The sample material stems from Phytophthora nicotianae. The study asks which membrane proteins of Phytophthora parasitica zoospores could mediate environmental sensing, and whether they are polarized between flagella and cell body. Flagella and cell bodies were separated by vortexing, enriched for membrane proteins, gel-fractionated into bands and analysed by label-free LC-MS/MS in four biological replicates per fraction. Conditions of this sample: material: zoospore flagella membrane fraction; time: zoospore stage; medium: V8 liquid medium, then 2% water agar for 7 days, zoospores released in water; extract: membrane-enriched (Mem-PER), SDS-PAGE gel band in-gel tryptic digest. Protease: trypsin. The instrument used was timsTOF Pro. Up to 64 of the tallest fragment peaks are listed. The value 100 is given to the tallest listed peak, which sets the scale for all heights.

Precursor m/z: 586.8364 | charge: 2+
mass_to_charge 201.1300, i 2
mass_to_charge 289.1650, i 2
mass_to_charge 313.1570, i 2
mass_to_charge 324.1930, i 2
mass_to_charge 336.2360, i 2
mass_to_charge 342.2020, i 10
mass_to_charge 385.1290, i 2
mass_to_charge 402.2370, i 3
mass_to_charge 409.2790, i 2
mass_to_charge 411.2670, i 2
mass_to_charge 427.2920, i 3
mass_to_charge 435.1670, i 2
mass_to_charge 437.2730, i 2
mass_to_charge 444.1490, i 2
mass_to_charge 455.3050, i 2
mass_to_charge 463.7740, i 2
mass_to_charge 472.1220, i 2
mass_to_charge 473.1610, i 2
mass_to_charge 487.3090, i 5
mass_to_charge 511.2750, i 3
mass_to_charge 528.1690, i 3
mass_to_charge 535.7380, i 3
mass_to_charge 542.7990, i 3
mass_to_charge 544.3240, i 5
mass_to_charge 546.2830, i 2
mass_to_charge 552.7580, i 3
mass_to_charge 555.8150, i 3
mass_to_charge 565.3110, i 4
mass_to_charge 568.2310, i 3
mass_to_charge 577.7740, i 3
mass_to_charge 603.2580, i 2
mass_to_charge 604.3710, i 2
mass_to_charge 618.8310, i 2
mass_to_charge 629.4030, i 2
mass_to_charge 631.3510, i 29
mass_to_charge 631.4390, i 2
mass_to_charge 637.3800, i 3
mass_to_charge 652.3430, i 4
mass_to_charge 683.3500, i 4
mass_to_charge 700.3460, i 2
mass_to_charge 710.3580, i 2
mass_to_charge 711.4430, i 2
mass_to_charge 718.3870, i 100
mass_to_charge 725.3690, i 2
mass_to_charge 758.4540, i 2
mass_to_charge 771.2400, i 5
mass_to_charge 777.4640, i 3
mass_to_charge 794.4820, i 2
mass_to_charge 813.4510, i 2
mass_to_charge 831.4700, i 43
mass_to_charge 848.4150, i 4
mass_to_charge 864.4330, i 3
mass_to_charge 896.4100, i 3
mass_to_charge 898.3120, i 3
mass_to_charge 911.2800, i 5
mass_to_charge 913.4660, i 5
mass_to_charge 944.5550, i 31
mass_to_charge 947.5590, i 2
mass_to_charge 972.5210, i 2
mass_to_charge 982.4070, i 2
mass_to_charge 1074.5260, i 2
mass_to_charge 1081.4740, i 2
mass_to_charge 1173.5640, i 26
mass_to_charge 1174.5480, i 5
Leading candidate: EVLISSGVVNR
Confidence in the match: 99%
Calculated mass: 1171.6561 Da; Explained intensity: 58%; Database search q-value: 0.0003; Measured neutral mass: 1171.658 Da
Annotation:
718.3870,y7
831.4700,y8
944.5550,y9
631.3510,y6
342.2020,b3
544.3240,y5
324.1930,b3-H2O
437.2730,b4-H2O
813.4510,y8-H2O
463.7740,y9-H2O++
289.1650,y2